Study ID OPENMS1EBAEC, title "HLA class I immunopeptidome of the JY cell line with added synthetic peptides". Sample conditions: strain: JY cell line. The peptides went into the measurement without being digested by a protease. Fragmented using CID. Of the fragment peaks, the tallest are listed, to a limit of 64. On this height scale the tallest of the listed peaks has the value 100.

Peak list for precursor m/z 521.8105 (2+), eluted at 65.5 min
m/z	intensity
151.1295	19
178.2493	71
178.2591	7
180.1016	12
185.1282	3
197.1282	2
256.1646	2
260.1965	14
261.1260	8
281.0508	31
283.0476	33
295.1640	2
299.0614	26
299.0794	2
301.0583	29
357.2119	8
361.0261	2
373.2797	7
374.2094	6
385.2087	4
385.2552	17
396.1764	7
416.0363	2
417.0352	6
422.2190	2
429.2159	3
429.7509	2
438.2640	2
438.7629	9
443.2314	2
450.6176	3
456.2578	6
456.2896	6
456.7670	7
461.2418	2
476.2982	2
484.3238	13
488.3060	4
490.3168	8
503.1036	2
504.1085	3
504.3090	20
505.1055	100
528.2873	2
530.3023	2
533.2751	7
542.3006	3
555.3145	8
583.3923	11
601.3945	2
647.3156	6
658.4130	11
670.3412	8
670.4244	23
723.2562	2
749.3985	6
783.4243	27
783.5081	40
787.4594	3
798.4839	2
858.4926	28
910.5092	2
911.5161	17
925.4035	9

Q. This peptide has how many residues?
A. Peptide length = 10 residues.

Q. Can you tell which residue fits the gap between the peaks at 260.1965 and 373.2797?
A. For a gap of 113.0832, the match is leucine or isoleucine (L/I), with residue mass 113.0841.

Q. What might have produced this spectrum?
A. ALAEGLDIKL, almost certain, 99%

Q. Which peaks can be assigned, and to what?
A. 260.1965 y2, 373.2797 y3, 488.3060 y4, 601.3945 y5, 658.4130 y6, 787.4594 y7, 858.4926 y8, 429.7509 y8^2+, 185.1282 b2, 256.1646 b3, 385.2087 b4, 555.3145 b6, 670.3412 b7, 783.4243 b8, 911.5161 b9, 456.2578 b9^2+, 357.2119 a4

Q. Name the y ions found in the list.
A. y2, y3, y4, y5, y6, y7 and y8.